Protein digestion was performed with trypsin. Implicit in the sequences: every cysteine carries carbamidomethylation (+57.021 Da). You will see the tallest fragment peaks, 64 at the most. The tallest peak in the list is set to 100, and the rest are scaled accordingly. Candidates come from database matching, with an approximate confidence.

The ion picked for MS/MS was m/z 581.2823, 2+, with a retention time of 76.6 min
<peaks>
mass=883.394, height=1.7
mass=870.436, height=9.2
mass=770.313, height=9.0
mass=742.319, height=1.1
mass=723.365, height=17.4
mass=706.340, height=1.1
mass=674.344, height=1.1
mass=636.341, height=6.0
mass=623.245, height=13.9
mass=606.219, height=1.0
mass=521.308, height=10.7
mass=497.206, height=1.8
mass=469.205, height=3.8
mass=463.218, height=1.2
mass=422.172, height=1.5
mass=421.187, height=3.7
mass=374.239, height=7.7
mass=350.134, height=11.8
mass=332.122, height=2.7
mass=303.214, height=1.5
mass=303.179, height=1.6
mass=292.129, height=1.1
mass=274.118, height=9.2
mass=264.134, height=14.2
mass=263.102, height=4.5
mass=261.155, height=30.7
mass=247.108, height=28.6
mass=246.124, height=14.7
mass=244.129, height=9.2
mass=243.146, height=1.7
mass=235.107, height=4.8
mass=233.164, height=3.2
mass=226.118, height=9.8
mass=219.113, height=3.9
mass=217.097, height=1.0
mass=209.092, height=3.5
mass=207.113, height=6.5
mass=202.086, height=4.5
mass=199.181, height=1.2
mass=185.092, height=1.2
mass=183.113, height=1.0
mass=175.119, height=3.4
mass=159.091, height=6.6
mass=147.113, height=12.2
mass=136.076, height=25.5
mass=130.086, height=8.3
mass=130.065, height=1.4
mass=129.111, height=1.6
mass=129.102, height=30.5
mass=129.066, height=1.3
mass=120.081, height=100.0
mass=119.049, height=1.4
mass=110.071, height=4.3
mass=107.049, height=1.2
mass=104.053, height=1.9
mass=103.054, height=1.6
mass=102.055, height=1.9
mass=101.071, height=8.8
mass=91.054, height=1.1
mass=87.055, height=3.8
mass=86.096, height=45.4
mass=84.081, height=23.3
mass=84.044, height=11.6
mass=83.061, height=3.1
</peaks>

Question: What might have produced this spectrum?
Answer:
  QYFSDFINK (confidence 99%)

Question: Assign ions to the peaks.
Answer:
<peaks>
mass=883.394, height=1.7 b7-H2O
mass=870.436, height=9.2 y7
mass=770.313, height=9.0 b6-H2O
mass=742.319, height=1.1 unassigned
mass=723.365, height=17.4 y6
mass=706.340, height=1.1 y6-NH3
mass=674.344, height=1.1 unassigned
mass=636.341, height=6.0 y5
mass=623.245, height=13.9 b5-H2O
mass=606.219, height=1.0 unassigned
mass=521.308, height=10.7 y4
mass=497.206, height=1.8 internal FSDF
mass=469.205, height=3.8 unassigned
mass=463.218, height=1.2 internal SDFI
mass=422.172, height=1.5 b3-NH3
mass=421.187, height=3.7 b3-H2O
mass=374.239, height=7.7 y3
mass=350.134, height=11.8 internal FSD
mass=332.122, height=2.7 internal FSD-H2O
mass=303.214, height=1.5 unassigned
mass=303.179, height=1.6 unassigned
mass=292.129, height=1.1 b2
mass=274.118, height=9.2 b2-H2O
mass=264.134, height=14.2 a2
mass=263.102, height=4.5 internal DF
mass=261.155, height=30.7 y2
mass=247.108, height=28.6 unassigned
mass=246.124, height=14.7 unassigned
mass=244.129, height=9.2 y2-NH3
mass=243.146, height=1.7 y2-H2O
mass=235.107, height=4.8 internal FS
mass=233.164, height=3.2 unassigned
mass=226.118, height=9.8 unassigned
mass=219.113, height=3.9 unassigned
mass=217.097, height=1.0 internal FS-H2O
mass=209.092, height=3.5 unassigned
mass=207.113, height=6.5 internal FS-CO
mass=202.086, height=4.5 unassigned
mass=199.181, height=1.2 unassigned
mass=185.092, height=1.2 unassigned
mass=183.113, height=1.0 unassigned
mass=175.119, height=3.4 unassigned
mass=159.091, height=6.6 unassigned
mass=147.113, height=12.2 y1
mass=136.076, height=25.5 imm. Y
mass=130.086, height=8.3 y1-NH3
mass=130.065, height=1.4 unassigned
mass=129.111, height=1.6 unassigned
mass=129.102, height=30.5 y1-H2O
mass=129.066, height=1.3 unassigned
mass=120.081, height=100.0 imm. F
mass=119.049, height=1.4 unassigned
mass=110.071, height=4.3 unassigned
mass=107.049, height=1.2 unassigned
mass=104.053, height=1.9 unassigned
mass=103.054, height=1.6 unassigned
mass=102.055, height=1.9 unassigned
mass=101.071, height=8.8 a1
mass=91.054, height=1.1 unassigned
mass=87.055, height=3.8 imm. N
mass=86.096, height=45.4 imm. L/I
mass=84.081, height=23.3 imm. K-NH3
mass=84.044, height=11.6 imm. Q-NH3
mass=83.061, height=3.1 unassigned
</peaks>

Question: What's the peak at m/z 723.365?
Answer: You are looking at y6 at m/z 723.365, which corresponds to the last 6 residues (SDFINK), charge 1+.

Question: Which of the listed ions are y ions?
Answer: y1, y2, y3, y4, y5, y6 and y7.

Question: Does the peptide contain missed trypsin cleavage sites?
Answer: There are none.

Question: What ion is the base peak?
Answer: Assignment for m/z 120.081: imm. F, i.e. the immonium ion of phenylalanine.